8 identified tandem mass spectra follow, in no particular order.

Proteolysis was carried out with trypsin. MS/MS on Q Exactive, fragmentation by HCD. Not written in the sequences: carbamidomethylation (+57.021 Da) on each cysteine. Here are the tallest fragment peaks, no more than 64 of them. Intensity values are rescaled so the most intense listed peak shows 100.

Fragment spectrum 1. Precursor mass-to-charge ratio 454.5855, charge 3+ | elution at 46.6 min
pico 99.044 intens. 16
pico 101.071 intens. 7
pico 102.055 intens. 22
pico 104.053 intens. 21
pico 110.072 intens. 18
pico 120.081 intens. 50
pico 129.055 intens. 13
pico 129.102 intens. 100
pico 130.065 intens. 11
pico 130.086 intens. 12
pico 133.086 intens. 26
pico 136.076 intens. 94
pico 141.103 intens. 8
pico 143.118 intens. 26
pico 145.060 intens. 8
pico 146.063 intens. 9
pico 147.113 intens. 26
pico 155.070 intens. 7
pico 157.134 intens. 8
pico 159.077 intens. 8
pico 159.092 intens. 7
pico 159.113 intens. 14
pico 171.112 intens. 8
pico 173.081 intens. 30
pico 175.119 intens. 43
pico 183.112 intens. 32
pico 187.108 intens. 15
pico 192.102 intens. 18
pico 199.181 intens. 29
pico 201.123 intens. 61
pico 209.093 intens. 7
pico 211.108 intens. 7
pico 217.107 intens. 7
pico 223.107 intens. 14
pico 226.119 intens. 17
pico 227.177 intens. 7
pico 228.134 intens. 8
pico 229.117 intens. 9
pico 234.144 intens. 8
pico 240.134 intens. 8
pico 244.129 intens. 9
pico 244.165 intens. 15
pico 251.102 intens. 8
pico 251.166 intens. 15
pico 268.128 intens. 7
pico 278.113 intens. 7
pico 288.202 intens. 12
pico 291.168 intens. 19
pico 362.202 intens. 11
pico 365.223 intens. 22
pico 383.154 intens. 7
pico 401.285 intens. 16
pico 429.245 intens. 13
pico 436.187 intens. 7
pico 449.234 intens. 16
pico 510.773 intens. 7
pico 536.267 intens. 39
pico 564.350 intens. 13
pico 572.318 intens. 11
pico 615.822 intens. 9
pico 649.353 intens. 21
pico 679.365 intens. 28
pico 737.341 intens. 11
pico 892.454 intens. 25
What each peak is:
- 147.113: y_1 +K
- 234.144: y_2 +S
- 291.168: y_3 +G
- 362.202: y_4 +A
- 449.234: y_5 +S
- 536.267: y_6 +S
- 649.353: y_7 +L
- 892.454: y_9 +GW
- 510.773: y_10²⁺ +K
- 227.177: b_2 +LL
- 129.102: y_1-H2O
- 130.086: y_1-NH3
- 615.822: y_12-H2O²⁺
- 199.181: a_2
- 159.092: imm W
Possible identities:
#1 LLDKGWLSSAGSK, probability 99%

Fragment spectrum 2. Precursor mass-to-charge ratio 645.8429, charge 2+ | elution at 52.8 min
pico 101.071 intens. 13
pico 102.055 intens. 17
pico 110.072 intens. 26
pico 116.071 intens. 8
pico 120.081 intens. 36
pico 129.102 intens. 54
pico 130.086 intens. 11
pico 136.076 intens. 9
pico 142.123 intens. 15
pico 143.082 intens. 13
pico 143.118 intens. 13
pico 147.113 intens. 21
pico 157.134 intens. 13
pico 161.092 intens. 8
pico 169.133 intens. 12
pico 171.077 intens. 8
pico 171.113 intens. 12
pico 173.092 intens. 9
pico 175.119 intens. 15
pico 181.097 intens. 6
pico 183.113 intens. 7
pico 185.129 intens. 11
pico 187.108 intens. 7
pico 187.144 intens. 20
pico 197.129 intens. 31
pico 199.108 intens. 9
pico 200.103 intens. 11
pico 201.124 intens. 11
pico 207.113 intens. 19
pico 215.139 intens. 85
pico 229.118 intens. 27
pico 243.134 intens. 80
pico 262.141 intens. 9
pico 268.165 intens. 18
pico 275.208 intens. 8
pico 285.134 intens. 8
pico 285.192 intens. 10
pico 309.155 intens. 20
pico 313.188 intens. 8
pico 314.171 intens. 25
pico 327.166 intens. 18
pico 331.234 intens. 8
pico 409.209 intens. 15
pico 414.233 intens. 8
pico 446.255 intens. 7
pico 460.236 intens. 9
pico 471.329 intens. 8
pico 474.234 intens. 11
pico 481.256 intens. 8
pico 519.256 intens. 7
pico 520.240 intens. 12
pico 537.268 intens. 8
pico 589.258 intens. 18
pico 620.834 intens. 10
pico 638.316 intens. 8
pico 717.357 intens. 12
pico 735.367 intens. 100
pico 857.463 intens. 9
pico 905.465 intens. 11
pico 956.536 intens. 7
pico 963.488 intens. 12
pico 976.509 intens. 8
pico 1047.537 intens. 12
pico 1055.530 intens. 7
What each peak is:
- 147.113: y_1 +K
- 331.234: y_3 +LA
- 446.255: y_4 +D
- 963.488: y_9
- 229.118: b_2 +LD
- 129.102: y_1-H2O
- 130.086: y_1-NH3
- 1055.530: b_10-H2O
- 201.124: a_2
- 102.055: imm E
Possible identities:
#1 LDVSETTVDLAK, probability 90%
Further peaks fit a co-eluting peptide: LEAAGIPTQFDK/2 at m/z 645.34, with b_2 243.134, y_2 262.141, b_3 314.171, y_3 409.209, y_4 537.268, y_5 638.316, y_6 735.367, y_9 976.509

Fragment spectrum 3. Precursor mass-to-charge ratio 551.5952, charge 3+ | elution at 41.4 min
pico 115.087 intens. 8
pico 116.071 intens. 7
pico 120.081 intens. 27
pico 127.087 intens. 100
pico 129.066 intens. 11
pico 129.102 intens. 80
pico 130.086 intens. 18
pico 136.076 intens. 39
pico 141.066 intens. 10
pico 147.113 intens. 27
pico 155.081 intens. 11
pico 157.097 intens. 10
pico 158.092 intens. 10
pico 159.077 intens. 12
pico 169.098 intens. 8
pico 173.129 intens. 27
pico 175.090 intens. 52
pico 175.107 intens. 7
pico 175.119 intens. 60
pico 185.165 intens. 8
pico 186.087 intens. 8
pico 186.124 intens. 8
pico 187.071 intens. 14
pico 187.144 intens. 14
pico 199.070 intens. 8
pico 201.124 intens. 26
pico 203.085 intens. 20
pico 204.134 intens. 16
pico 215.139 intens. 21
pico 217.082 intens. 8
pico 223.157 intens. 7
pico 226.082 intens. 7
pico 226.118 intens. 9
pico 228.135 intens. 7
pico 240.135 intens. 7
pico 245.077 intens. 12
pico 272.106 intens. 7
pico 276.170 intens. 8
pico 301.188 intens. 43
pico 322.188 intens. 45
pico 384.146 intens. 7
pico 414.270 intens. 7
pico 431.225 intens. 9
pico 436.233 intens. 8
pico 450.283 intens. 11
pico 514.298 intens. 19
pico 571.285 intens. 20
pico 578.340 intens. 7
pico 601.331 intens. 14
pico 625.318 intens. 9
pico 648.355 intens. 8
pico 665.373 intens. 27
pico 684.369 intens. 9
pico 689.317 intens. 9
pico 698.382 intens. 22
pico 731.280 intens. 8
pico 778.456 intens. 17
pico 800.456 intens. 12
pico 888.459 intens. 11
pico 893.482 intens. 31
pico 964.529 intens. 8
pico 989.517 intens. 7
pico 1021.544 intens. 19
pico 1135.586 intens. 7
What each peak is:
- 175.119: y_1 +R
- 450.283: y_3 +FK
- 578.340: y_4 +Q
- 665.373: y_5 +S
- 778.456: y_6 +L
- 893.482: y_7 +D
- 964.529: y_8 +A
- 1021.544: y_9 +G
- 1135.586: y_10 +N
- 203.085: b_2 +AM
- 158.092: y_1-NH3
- 175.090: a_2
- 120.081: imm F
Possible identities:
#1 AMEDANGADLSQFKR, probability 99%

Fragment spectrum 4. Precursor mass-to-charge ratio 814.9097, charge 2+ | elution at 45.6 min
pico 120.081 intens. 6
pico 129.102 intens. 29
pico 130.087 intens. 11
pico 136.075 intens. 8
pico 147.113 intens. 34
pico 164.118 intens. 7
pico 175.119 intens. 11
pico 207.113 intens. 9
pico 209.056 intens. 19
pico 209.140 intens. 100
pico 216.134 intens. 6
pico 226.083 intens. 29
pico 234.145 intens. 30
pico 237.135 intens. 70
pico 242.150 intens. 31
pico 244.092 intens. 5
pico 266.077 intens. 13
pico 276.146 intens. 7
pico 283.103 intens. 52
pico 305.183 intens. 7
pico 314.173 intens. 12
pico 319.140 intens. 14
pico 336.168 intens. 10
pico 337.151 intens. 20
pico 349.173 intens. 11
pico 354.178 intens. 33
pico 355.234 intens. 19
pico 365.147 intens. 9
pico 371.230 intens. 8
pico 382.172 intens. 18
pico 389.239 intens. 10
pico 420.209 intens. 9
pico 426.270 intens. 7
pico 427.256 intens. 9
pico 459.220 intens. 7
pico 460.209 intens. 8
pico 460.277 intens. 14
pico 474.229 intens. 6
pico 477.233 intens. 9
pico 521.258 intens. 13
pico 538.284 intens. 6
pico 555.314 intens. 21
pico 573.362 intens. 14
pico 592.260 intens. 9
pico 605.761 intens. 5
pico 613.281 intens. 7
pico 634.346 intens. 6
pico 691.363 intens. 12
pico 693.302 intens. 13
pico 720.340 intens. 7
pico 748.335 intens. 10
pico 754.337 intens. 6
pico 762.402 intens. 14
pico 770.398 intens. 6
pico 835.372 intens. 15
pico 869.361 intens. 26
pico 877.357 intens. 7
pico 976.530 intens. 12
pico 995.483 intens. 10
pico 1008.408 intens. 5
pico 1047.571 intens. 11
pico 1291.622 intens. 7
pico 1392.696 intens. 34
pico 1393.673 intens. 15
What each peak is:
- 147.113: y_1 +K
- 305.183: y_3 +SA
- 420.209: y_4 +D
- 521.258: y_5 +T
- 634.346: y_6 +L
- 691.363: y_7 +G
- 762.402: y_8 +A
- 976.530: y_10 +TL
- 1047.571: y_11 +A
- 1392.696: y_14 +TDE
- 237.135: b_2 +HV
- 754.337: b_7
- 995.483: b_10 +LAG
- 129.102: y_1-H2O
- 130.087: y_1-NH3
- 1393.673: b_14-H2O
- 209.140: a_2
- 242.150: internal-LAG
- 355.234: internal-LAGL
Possible identities:
#1 HVTDEATLAGLTDSAK, probability 98%

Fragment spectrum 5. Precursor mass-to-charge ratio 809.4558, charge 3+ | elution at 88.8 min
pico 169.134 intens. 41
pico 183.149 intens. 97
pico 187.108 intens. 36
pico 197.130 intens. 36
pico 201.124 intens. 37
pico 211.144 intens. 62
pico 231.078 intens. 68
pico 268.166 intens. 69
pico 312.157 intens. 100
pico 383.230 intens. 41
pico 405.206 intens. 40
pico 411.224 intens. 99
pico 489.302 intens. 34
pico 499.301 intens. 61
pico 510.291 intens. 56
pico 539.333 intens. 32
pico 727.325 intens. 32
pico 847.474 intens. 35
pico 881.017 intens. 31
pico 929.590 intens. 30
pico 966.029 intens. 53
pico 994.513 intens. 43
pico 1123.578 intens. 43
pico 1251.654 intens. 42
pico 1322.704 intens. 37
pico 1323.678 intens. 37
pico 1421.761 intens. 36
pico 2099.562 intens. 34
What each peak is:
- 489.302: y_5
- 994.513: y_10
- 1123.578: y_11 +E
- 1251.654: y_12 +K
- 1322.704: y_13 +A
- 1421.761: y_14 +V
- 966.029: y_19²⁺
- 187.108: b_2 +VS
- 383.230: b_4 +VP
- 201.124: y_4-NH3²⁺
- 268.166: b_3-H2O
- 312.157: internal-PVD
- 411.224: internal-PVDV
- 510.291: internal-PVDVV
Possible identities:
#1 VSVPLPVDVVVAKEFAESAAATVK, probability 90%

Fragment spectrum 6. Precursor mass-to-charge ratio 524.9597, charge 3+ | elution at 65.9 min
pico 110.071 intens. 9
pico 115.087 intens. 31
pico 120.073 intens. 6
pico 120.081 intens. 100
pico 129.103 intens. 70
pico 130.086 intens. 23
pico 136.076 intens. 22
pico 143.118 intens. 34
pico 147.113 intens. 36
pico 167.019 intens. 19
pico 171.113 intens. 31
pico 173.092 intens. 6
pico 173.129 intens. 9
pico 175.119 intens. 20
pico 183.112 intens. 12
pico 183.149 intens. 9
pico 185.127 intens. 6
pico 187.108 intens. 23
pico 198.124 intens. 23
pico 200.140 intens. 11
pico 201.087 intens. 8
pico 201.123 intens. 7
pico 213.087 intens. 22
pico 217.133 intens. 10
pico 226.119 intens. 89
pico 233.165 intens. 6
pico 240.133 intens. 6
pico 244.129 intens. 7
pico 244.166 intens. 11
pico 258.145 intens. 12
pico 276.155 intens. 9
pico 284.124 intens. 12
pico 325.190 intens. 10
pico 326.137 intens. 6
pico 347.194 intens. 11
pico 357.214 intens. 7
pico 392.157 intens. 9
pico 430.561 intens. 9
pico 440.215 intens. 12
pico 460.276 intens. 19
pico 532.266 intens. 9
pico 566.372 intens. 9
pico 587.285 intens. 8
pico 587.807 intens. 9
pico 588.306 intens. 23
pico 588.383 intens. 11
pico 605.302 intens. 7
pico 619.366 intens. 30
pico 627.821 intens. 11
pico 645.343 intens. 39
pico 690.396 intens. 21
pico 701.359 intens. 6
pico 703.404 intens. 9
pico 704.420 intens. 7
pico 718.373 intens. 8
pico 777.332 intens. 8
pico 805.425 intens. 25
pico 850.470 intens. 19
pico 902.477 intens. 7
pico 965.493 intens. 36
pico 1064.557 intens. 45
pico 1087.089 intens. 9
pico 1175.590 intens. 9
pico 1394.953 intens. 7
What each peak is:
- 147.113: y_1 +K
- 276.155: y_2 +E
- 347.194: y_3 +A
- 460.276: y_4 +L
- 703.404: y_6 +DK
- 850.470: y_7 +F
- 965.493: y_8 +D
- 1064.557: y_9 +V
- 645.343: y_11²⁺ +PQ
- 430.561: y_11³⁺
- 171.113: b_2 +LG
- 129.103: y_1-H2O
- 130.086: y_1-NH3
- 258.145: y_2-H2O
- 1175.590: y_10-NH3
- 587.807: y_10-H2O²⁺
- 588.306: y_10-NH3²⁺
- 143.118: a_2
- 173.092: internal-AE-CO
- 185.127: internal-LA
- 198.124: internal-PQ-CO
- 201.087: internal-AE
- 226.119: internal-PQ
- 244.129: internal-DK
- 357.214: internal-DKL
- 440.215: internal-PQVD
- 587.285: internal-PQVDF
- 120.081: imm F
Possible identities:
#1 LGLPQVDFDKLAEK, probability 99%

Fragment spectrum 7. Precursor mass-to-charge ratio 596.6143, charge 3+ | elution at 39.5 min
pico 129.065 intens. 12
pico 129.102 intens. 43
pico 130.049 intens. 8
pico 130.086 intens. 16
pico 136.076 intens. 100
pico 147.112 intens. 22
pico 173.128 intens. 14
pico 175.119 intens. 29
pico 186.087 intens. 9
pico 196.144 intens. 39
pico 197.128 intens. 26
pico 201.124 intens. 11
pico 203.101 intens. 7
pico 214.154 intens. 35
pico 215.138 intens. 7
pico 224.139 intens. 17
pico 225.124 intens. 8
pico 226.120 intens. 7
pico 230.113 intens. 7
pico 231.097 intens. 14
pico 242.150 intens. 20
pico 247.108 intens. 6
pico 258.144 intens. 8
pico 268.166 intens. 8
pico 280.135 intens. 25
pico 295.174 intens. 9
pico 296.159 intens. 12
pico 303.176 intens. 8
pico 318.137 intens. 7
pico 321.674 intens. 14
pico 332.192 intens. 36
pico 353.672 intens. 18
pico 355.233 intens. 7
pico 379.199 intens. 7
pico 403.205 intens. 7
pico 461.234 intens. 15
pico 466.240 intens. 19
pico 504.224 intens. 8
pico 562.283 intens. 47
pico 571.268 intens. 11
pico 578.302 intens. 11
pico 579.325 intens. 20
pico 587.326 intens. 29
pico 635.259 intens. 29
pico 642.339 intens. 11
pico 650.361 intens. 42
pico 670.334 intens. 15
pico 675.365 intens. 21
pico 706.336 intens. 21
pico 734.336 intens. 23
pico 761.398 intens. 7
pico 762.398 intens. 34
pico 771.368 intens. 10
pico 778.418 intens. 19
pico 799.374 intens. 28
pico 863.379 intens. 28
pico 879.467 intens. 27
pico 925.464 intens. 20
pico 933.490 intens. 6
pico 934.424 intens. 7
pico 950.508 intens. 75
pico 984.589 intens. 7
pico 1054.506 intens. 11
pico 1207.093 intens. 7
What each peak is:
- 147.112: y_1 +K
- 332.192: y_3 +GQ
- 461.234: y_4 +E
- 562.283: y_5 +T
- 675.365: y_6 +L
- 762.398: y_7 +S
- 925.464: y_8 +Y
- 1054.506: y_9 +E
- 504.224: b_4
- 635.259: b_5 +M
- 318.137: b_5²⁺
- 734.336: b_6 +V
- 863.379: b_7 +E
- 129.102: y_1-H2O
- 130.086: y_1-NH3
- 258.144: y_2-NH3
- 571.268: b_5-CH4SO
- 670.334: b_6-CH4SO
- 799.374: b_7-CH4SO
- 706.336: a_6
- 136.076: imm Y
Possible identities:
#1 AM[+15.9949]REMVEYSLTEGQK, probability 90%
#2 AMREM[+15.9949]VEYSLTEGQK, probability 10%

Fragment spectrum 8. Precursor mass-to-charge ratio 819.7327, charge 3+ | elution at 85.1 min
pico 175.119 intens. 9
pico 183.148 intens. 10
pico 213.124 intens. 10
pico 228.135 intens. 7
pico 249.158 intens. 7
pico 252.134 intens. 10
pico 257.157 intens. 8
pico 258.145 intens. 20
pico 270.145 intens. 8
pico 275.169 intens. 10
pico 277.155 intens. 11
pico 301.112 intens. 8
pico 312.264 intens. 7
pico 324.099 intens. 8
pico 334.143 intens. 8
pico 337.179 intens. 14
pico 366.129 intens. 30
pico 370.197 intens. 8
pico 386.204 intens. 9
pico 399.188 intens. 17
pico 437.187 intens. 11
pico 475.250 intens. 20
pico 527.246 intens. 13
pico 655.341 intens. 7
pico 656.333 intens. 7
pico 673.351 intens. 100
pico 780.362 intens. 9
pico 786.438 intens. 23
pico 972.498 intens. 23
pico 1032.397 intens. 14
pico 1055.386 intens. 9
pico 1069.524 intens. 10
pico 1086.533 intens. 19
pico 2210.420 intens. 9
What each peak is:
- 275.169: y_2 +QK
- 475.250: y_4 +AE
- 673.351: y_6 +PT
- 337.179: y_6²⁺
- 786.438: y_7 +L
- 972.498: y_9 +GE
- 1086.533: y_10 +N
- 366.129: b_3 +SDY
- 1032.397: b_8
- 258.145: y_2-NH3
- 386.204: y_3-H2O
- 655.341: y_6-H2O
- 1069.524: y_10-NH3
- 228.135: internal-LN
- 249.158: internal-YL-CO
- 252.134: internal-PTA-H2O
- 270.145: internal-PTA
- 277.155: internal-YL
- 301.112: internal-NGE
- 324.099: internal-CY
- 399.188: internal-PTAE
- 437.187: internal-CYL
- 527.246: internal-PTAEQ
Possible identities:
#1 SDYLETCYLLLNGELPTAEQK, probability 90%